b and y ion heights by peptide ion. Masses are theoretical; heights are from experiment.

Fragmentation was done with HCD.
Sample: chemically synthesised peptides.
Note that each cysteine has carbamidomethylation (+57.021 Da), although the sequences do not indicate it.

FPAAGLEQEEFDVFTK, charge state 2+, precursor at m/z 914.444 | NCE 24
147.113 <17> <y1>
245.128 <47> <b2>
248.160 <48> <y2>
316.166 <55> <b3>
387.203 <49> <b4>
395.229 <64> <y3>
444.224 <16> <b5>
494.297 <42> <y4>
557.308 <37> <b6>
571.772 <1> <y9(2+)>
609.324 <15> <y5>
636.293 <1> <y10(2+)>
686.351 <28> <b7>
692.835 <1> <y11(2+)>
721.346 <1> <y12(2+)>
756.393 <16> <y6>
756.864 <7> <y13(2+)>
792.383 <10> <y14(2+)>
814.409 <13> <b8>
840.909 <100> <y15(2+)>
885.435 <21> <y7>
943.452 <11> <b9>
1014.478 <20> <y8>
1072.495 <12> <b10>
1142.536 <24> <y9>
1219.563 <4> <b11>
1271.579 <42> <y10>
1334.590 <23> <b12>
1384.663 <12> <y11>
1433.658 <16> <b13>
1441.685 <42> <y12>
1512.722 <27> <y13>
1580.727 <5> <b14>
1583.759 <22> <y14>
1680.812 <1> <y15>
1681.774 <2> <b15>

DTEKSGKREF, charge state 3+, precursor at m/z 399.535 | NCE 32
166.086 <99> <y1>
217.082 <12> <b2>
226.119 <13> <y3(2+)>
362.193 <15> <y6(2+)>
426.240 <61> <y7(2+)>
451.230 <34> <y3>
490.762 <54> <y8(2+)>
516.259 <9> <b9(2+)>
541.285 <36> <y9(2+)>
579.325 <15> <y4>
636.346 <35> <y5>
723.378 <100> <y6>
851.473 <19> <y7>

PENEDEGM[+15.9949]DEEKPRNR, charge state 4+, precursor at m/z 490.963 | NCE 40
175.119 <12> <y1>
227.103 <22> <b2>
271.662 <11> <y4(2+)>
289.162 <2> <y2>
335.709 <36> <y5(2+)>
341.146 <25> <b3>
400.230 <26> <y6(2+)>
416.531 <2> <y10(3+)>
464.752 <64> <y7(2+)>
470.188 <23> <b4>
522.265 <100> <y8(2+)>
542.316 <7> <y4>
585.215 <39> <b5>
595.783 <12> <y9(2+)>
624.294 <15> <y10(2+)>
688.815 <3> <y11(2+)>
746.328 <3> <y12(2+)>
771.279 <5> <b7>

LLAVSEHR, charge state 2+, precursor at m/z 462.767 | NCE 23
175.119 <2> <y1>
227.175 <41> <b2>
264.630 <1> <y4(2+)>
298.213 <23> <b3>
312.178 <5> <y2>
314.164 <3> <y5(2+)>
349.683 <39> <y6(2+)>
397.281 <4> <b4>
406.225 <24> <y7(2+)>
441.220 <4> <y3>
528.253 <34> <y4>
613.356 <1> <b6>
627.321 <25> <y5>
698.358 <100> <y6>
750.414 <1> <b7>
811.442 <7> <y7>

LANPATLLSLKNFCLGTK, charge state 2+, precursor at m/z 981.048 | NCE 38
147.113 <50> <y1>
185.128 <100> <b2>
248.160 <35> <y2>
299.171 <79> <b3>
305.182 <92> <y3>
396.224 <12> <b4>
418.266 <39> <y4>
568.309 <12> <b6>
578.297 <85> <y5>
725.365 <54> <y6>
839.408 <89> <y7>
967.503 <76> <y8>
1080.587 <35> <y9>
1167.619 <88> <y10>
1280.703 <64> <y11>